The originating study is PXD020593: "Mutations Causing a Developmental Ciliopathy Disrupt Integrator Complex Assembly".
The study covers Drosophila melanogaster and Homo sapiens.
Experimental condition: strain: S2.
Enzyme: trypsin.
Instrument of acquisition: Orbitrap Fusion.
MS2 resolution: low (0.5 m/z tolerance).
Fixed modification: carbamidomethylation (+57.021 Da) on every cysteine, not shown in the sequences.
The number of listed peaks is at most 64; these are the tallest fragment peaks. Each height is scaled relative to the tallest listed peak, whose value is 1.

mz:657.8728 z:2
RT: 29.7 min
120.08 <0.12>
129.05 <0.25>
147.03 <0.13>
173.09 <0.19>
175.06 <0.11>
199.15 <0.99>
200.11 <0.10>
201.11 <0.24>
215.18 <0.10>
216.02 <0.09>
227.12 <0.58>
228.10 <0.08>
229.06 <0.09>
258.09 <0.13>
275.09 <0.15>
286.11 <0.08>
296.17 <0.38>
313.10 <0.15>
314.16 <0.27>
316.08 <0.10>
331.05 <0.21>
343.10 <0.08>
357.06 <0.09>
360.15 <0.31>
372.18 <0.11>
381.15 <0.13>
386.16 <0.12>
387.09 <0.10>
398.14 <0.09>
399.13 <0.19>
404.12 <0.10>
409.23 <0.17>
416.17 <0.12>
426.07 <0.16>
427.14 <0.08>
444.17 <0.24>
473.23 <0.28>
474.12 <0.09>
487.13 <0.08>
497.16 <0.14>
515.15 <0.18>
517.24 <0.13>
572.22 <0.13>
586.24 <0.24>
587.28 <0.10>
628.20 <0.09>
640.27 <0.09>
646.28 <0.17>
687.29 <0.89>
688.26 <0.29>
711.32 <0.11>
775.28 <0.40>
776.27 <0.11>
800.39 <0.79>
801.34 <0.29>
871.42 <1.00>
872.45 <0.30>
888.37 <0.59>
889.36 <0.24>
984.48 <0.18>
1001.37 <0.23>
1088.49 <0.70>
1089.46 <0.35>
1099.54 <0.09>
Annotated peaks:
ion	m/z
y1	175.06
y4	360.15
y5	473.23
y6	586.24
y7	687.29
y8	800.39
y9	871.42
y10	984.48
y11	1099.54
b2	129.05
b3	216.02
b4	331.05
b5	444.17
b6	515.15
b7	628.20
y2-17	229.06
y3-17	286.11
y4-17	343.10
b4-18	313.10
b5-18	426.07
b6-18	497.16
b8-18	711.32
a5	416.17
a6	487.13
y5 iso1	474.12
y6 iso1	587.28
y7 iso1	688.26
y8 iso1	801.34
y9 iso1	872.45
Assignment: GASDLAITLLGGAR
Assignment confidence: 99%
Modifications: none; Error: +0.6 ppm; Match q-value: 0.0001; Taxon: Drosophila melanogaster; Precursor neutral mass: 1313.731 Da